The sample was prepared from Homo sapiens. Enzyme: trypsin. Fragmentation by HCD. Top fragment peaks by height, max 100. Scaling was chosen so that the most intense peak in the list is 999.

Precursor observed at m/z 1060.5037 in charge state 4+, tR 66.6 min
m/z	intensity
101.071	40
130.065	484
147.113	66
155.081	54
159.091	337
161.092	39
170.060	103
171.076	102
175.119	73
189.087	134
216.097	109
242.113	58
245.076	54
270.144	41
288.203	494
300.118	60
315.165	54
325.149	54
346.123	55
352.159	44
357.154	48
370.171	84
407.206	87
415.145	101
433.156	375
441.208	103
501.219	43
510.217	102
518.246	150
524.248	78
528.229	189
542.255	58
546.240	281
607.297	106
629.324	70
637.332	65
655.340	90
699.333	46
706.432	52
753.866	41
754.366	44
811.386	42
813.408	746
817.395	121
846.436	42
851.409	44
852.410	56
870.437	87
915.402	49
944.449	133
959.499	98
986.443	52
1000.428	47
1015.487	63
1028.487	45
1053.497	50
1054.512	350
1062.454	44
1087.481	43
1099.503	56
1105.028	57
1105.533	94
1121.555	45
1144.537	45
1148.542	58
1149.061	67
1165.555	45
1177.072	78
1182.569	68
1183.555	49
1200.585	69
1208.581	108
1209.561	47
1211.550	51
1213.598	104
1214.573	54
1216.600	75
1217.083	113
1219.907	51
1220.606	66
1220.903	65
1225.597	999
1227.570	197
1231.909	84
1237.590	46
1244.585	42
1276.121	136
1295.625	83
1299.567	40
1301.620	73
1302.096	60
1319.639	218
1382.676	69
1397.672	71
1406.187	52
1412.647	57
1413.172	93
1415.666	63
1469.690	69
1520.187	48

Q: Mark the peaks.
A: 175.119 -> y1+ +R, 288.203 -> y2+ +L, 629.324 -> y5+ +PED, 315.165 -> y5++, 813.408 -> y7+ +PS, 407.206 -> y7++, 944.449 -> y8+ +M, 1015.487 -> y9+ +A, 1213.598 -> y11+ +PT, 607.297 -> y11++, 1397.672 -> y13+ +PS, 699.333 -> y13++, 1054.512 -> y19++, 1105.028 -> y20++ +T, 1148.542 -> y21++ +S, 1177.072 -> y22++ +G, 1225.597 -> y23++ +P, 817.395 -> y23+++, 1276.121 -> y24++ +T, 1319.639 -> y25++ +S, 1231.909 -> y35+++, 189.087 -> b2+ +ST, 433.156 -> b4+ +ED, 546.240 -> b5+ +L, 915.402 -> b9+, 986.443 -> b10+ +A, 1087.481 -> b11+ +T, 1200.585 -> b12+ +L, 1415.666 -> b14+ +SQ, 1099.503 -> y10-NH3+, 1216.600 -> y23-H2O++, 1217.083 -> y23-NH3++, 171.076 -> b2-H2O+, 300.118 -> b3-H2O+, 415.145 -> b4-H2O+, 528.229 -> b5-H2O+, 1182.569 -> b12-H2O+, 1183.555 -> b12-NH3+, 1227.570 -> b24-H2O++, 161.092 -> a2+, 518.246 -> a5+, 155.081 -> internal-PG, 216.097 -> internal-SQ, 242.113 -> internal-PGS, 245.076 -> internal-ED, 270.144 -> internal-PTA, 346.123 -> internal-TED, 370.171 -> internal-PGSQ, 441.208 -> internal-PGSQA, 542.255 -> internal-PGSQAT, 101.071 -> imm(Q), 159.091 -> imm(W), 1105.533 -> y20++ 13C

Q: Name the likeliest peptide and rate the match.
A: STEDLPGSQATLSQWSTPGSTPSRWPSPSPTAMPSPEDLR
P(correct): 0.99

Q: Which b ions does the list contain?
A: b2, b4, b5, b9, b10, b11, b12 and b14.

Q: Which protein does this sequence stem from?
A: Protein MENT (MENT, Q9BUN1), residues 161 to 200.

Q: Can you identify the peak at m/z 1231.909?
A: The peak at m/z 1231.909 comes from y35+++, that is, the last 35 residues (PGSQATLSQWSTPGSTPSRWPSPSPTAMPSPEDLR), charge 3+.